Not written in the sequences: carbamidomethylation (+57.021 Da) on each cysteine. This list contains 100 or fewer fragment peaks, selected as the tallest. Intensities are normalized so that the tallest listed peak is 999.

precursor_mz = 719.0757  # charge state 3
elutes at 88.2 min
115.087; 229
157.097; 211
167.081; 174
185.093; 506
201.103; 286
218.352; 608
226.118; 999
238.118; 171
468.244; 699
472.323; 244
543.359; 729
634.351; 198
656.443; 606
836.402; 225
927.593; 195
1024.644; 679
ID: (pyro)-QALPQLEPSPSPSALLALLAR
Estimated probability: 0.90
Elemental formula: C98H163N25O29; Monoisotopic mass: 2154.2049 Da; Precursor error: +0.2 ppm; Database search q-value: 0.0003
Peak labels: 472.323 -> y4, 543.359 -> y5, 656.443 -> y6, 927.593 -> y9, 1024.644 -> y10, 634.351 -> b6, 468.244 -> int. PQLE

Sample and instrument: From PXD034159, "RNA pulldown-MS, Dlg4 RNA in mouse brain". In terms of species, the sample is from Mus musculus. Experimental condition: material: brain lysate; extract: RNA pulldown eluate (biotin elution). Proteolysis was carried out with trypsin. Source instrument: Q Exactive HF.